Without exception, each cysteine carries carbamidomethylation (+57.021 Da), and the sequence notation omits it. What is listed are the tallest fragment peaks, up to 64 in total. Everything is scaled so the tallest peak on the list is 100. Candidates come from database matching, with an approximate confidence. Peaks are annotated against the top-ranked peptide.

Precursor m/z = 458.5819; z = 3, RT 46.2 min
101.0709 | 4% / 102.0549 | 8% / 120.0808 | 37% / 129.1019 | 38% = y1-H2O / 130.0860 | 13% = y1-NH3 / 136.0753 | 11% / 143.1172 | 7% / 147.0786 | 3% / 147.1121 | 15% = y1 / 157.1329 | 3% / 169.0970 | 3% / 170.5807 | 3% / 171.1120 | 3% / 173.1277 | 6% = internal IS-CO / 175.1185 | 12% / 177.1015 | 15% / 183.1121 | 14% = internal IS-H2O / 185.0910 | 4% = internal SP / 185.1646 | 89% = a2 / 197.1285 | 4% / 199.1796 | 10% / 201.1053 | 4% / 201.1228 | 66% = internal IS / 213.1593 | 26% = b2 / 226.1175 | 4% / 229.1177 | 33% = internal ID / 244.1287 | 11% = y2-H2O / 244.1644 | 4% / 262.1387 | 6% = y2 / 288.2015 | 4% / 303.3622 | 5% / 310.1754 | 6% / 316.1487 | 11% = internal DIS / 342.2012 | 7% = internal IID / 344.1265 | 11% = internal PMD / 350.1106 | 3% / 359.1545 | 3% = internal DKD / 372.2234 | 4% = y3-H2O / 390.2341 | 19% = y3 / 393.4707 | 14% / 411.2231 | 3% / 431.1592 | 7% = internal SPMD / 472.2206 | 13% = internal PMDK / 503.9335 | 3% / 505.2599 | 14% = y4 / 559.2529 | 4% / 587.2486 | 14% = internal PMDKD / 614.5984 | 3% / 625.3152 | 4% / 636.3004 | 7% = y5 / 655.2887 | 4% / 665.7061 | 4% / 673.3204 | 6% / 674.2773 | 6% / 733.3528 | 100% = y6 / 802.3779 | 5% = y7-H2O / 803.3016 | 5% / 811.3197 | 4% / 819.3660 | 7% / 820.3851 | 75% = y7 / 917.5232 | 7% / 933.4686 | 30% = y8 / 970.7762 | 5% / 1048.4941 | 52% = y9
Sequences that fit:
1. VIIDISPMDKDK: 0.99
Mods: none | Elemental formula: C60H104N14O20S | Intensity explained: 75% | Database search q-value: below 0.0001 | Order not fixed by the main ion series: V1-I2

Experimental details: Sample organism: Schistosoma mansoni. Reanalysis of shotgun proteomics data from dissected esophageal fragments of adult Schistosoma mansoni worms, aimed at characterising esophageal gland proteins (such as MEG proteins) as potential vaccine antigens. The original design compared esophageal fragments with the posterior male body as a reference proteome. Experimental condition: material: esophageal fragment of adult worm; time: adult, 45 days after mouse infection. The digest was prepared with trypsin. Note that the instrument was Q Exactive HF.